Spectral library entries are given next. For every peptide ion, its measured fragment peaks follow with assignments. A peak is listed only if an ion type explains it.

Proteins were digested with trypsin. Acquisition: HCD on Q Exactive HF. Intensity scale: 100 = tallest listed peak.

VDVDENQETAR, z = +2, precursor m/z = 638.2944
(158.092,5) <y1-NH3> | (175.119,23) <y1> | (187.108,38) <a2> | (215.102,57) <b2> | (245.077,9) <DE internal>
(246.156,5) <y2> | (314.173,6) <b3> | (329.191,5) <y3-H2O> | (330.131,5) <DVD internal> | (347.203,17) <y3>
(476.246,17) <y4> | (604.307,20) <y5> | (718.348,41) <y6> | (829.383,10) <y7-H2O> | (830.360,5) <y7-NH3>
(847.392,56) <y7> | (944.411,7) <y8-H2O> | (945.399,9) <y8-NH3> | (962.417,100) <y8> | (1061.485,39) <y9>
(1158.507,5) <y10-H2O> | (1176.514,35) <y10>
ID confidence: 99%

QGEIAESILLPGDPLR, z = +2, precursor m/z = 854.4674
(175.118,7) <y1> | (186.088,10) <b2> | (270.109,5) <PGD internal> | (297.119,9) <b3-H2O> | (298.103,12) <b3-NH3>
(315.130,32) <b3> | (383.192,13) <LPGD internal> | (385.255,100) <y3> | (411.188,15) <b4-NH3> | (482.226,14) <b5-NH3>
(637.332,6) <y6-NH3> | (654.357,89) <y6> | (767.441,31) <y7> | (845.456,9) <precursor-H2O²⁺> | (880.522,43) <y8>
(923.495,5) <b9-H2O> | (993.602,13) <y9> | (1080.644,45) <y10> | (1209.686,32) <y11> | (1280.720,43) <y12>
(1393.798,16) <y13>
ID confidence: 99%

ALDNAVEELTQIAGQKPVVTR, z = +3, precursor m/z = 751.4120
(157.133,48) <a2> | (158.093,10) <y1-NH3> | (185.128,28) <b2> | (186.087,11) <NA internal> | (201.123,11) <VT internal>
(229.117,11) <LD internal> | (230.077,17) <DN internal> | (230.114,20) <TQ internal> | (259.094,14) <EE internal> | (301.115,31) <DNA internal>
(343.199,14) <LTQ internal> | (358.162,11) <VEE internal> | (397.174,15) <b4-NH3> | (468.208,11) <b5-NH3> | (485.235,33) <b5>
(571.357,60) <y5> | (649.387,15) <y12²⁺> | (649.888,16) <y12²⁺ isotope> | (699.457,20) <y6> | (705.927,11) <y13²⁺>
(770.454,14) <y14²⁺> | (827.522,10) <y7> | (834.966,37) <y15²⁺> | (835.466,47) <y15²⁺ isotope> | (884.515,82) <y8>
(955.567,100) <y9> | (1068.652,35) <y10> | (1196.714,16) <y11> | (1297.763,31) <y12> | (1539.881,13) <y14>
ID confidence: 99%

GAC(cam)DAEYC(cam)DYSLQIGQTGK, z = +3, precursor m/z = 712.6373
(129.102,26) <y1-H2O> | (130.086,12) <y1-NH3> | (133.043,34) <imm(C(cam))> | (136.076,100) <imm(Y)> | (173.128,17) <SL-CO internal>
(201.123,12) <SL internal> | (204.135,27) <y2> | (242.149,14) <LQ internal> | (251.104,11) <YS internal> | (276.065,34) <C(cam)D internal>
(305.182,72) <y3> | (329.182,14) <SLQ internal> | (347.103,19) <AC(cam)D internal> | (439.129,35) <YC(cam)D internal> | (473.239,21) <y5-NH3>
(475.158,21) <b5> | (490.261,95) <y5> | (586.192,25) <b6-H2O> | (603.346,98) <y6> | (604.201,19) <b6>
(714.375,55) <y7-NH3> | (731.404,50) <y7> | (767.266,17) <b7> | (844.496,36) <y8> | (931.518,43) <y9>
(1094.582,27) <y10> | (1209.604,25) <y11>
ID confidence: 99%